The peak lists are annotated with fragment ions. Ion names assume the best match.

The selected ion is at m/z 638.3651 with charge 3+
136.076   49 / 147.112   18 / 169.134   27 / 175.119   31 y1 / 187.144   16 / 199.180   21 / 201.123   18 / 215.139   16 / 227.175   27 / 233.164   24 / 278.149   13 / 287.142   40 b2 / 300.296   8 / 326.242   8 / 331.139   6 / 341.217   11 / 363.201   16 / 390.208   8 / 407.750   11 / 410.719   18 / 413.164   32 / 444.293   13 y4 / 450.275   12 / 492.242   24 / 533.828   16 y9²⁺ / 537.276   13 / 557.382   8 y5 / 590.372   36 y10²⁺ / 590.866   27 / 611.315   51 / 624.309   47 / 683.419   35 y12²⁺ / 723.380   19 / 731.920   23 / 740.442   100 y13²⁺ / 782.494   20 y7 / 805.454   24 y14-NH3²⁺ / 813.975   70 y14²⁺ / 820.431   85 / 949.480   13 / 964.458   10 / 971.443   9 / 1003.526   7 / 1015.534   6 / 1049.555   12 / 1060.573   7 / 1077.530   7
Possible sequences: {"(+42.01)-MLFNSVLRQPQLGVLR": "99%"}
PTMs: acetylation on the N-terminus; Precursor error: +0.9 ppm; Intensity explained: 35%; Backbone bonds with an ion: 9 of 15; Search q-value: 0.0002; Residues whose order the peaks leave open: M1-L2, S5-V6, R8-Q9, P10-Q11, G13-L15

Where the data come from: The biological source of the sample is Mus musculus. Experimental condition: material: nuclear extract; extract: GFP-trap immunoprecipitate. Protease: trypsin. Fragment spectra were generated by HCD and measured on Q Exactive HF-X.